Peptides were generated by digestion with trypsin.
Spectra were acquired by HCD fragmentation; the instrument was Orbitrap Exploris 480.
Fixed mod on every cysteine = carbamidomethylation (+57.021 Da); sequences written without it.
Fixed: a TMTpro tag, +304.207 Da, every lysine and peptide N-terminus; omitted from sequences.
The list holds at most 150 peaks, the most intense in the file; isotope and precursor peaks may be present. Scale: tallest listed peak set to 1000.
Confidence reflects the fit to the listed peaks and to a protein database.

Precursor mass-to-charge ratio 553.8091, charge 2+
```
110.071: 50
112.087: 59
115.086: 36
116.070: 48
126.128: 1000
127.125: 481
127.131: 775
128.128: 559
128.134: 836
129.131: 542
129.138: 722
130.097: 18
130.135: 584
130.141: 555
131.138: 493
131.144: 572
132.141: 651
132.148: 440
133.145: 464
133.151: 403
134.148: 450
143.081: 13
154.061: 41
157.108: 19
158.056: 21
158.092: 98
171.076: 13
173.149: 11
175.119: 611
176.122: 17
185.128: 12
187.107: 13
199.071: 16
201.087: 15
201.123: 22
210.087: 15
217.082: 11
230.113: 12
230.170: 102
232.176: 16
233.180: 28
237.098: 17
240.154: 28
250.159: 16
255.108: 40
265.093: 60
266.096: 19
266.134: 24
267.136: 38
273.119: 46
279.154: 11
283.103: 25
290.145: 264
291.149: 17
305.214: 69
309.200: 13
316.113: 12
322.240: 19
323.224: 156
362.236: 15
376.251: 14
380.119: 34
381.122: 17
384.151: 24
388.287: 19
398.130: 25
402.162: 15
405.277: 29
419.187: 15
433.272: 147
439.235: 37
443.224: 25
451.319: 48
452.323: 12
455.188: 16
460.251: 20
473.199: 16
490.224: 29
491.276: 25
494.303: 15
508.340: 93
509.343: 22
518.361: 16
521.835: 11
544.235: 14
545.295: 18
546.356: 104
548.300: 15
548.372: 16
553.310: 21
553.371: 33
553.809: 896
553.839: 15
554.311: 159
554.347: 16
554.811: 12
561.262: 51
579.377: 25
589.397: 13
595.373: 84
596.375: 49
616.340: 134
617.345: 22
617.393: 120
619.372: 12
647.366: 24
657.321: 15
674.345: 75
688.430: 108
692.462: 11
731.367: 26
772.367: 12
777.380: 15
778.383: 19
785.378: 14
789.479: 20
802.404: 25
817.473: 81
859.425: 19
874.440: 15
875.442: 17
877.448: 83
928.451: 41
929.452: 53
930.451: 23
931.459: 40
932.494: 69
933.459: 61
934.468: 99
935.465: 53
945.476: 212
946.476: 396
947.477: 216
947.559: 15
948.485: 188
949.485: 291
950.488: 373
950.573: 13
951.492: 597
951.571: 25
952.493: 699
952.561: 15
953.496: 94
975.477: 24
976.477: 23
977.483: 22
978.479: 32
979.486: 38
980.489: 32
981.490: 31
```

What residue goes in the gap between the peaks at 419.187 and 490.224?
A difference of 71.037 is observed; it matches alanine (A), residue mass 71.037.

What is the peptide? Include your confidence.
QLAAEN[Deamidated]R
Confidence in the match: secure

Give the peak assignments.
* 175.119 = y1
* 290.145 = y2
* 419.187 = y3
* 490.224 = y4
* 561.262 = y5
* 674.345 = y6
* 433.272 = b1
* 546.356 = b2
* 617.393 = b3
* 688.430 = b4
* 817.473 = b5
* 932.494 = b6
* 157.108 = y1-18
* 158.092 = y1-17
* 273.119 = y2-17
* 402.162 = y3-17
* 473.199 = y4-17
* 544.235 = y5-17
* 657.321 = y6-17
* 405.277 = a1
* 518.361 = a2
* 589.397 = a3
* 789.479 = a5
* 545.295 = precursor-17^2+
* 553.809 = precursor^2+
* 316.113 = internal-AEN[Deamidated]
* 112.087 = imm. R-17
* 305.214 = tag ion
* 126.128 = reporter
* 127.125 = reporter
* 127.131 = reporter
* 128.128 = reporter
* 128.134 = reporter
* 129.131 = reporter
* 129.138 = reporter
* 130.135 = reporter
* 130.141 = reporter
* 131.138 = reporter
* 131.144 = reporter
* 132.141 = reporter
* 132.148 = reporter
* 133.145 = reporter
* 133.151 = reporter
* 134.148 = reporter
* 176.122 = y1 isotope
* 291.149 = y2 isotope
* 554.311 = precursor^2+ isotope
* 554.811 = precursor^2+ 2nd isotope